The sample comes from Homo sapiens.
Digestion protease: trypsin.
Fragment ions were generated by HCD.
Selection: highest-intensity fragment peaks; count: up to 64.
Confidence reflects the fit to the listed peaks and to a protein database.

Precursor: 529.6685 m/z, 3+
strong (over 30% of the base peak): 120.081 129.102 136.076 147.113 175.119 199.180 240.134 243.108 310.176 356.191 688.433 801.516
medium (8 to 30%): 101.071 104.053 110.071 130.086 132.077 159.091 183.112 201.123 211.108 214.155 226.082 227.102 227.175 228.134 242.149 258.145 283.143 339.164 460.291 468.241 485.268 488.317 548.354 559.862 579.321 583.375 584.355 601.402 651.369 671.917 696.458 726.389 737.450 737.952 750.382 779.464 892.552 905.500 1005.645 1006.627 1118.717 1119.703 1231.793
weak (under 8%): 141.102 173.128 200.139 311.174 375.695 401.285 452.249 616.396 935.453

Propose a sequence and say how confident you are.
INQIILLKDIIYK - 99%

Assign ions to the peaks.
147.113 = y1, 310.176 = y2, 651.369 = y5, 779.464 = y6, 892.552 = y7, 1118.717 = y9, 559.862 = y9²⁺, 1231.793 = y10, 616.396 = y10²⁺, 737.450 = y12²⁺, 228.134 = b2, 356.191 = b3, 129.102 = y1-H2O, 130.086 = y1-NH3, 671.917 = y11-NH3²⁺, 211.108 = b2-NH3, 339.164 = b3-NH3, 452.249 = b4-NH3, 200.139 = a2, 101.071 = imm(Q), 136.076 = imm(Y), 737.952 = y12²⁺ isotope

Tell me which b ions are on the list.
b2 and b3.

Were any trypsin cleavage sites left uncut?
The enzyme failed to cut after K8, giving a count of 1.